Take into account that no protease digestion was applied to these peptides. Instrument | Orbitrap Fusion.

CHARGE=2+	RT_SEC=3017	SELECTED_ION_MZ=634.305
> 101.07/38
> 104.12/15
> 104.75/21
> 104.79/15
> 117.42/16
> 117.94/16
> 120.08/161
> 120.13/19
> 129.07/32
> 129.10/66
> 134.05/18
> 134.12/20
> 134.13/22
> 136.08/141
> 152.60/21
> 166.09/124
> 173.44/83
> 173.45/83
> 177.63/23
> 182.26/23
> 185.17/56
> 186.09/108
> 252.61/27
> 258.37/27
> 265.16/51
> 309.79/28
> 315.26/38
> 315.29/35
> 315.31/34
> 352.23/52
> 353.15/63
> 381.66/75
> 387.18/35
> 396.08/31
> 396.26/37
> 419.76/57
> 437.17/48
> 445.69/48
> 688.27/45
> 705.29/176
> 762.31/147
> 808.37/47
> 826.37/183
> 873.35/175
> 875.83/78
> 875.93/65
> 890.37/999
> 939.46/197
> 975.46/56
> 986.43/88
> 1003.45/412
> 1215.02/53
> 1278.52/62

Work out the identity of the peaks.
166.09 -> y1 | 265.16 -> y2 | 705.29 -> b6 | 353.15 -> b6^2+ | 762.31 -> b7 | 381.66 -> b7^2+ | 890.37 -> b8 | 445.69 -> b8^2+ | 1003.45 -> b9 | 688.27 -> b6-NH3 | 826.37 -> b8-CH4SO | 873.35 -> b8-NH3 | 437.17 -> b8-NH3^2+ | 939.46 -> b9-CH4SO | 986.43 -> b9-NH3 | 975.46 -> a9 | 129.07 -> internal-AG | 186.09 -> internal-NA | 101.07 -> imm. Q | 120.08 -> imm. F

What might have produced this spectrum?
1) KEM[Oxidation]DNAGQLVF 99%

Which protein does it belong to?
Palmitoyl-protein thioesterase 1 (PPT1, P50897), residues 272 to 282.

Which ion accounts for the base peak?
The annotation at m/z 890.37 is b8, which stands for the first 8 residues (KEMDNAGQ), charge 1+.

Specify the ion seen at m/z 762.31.
mz=762.31; ion=b7; description=the first 7 residues (KEMDNAG), charge 1+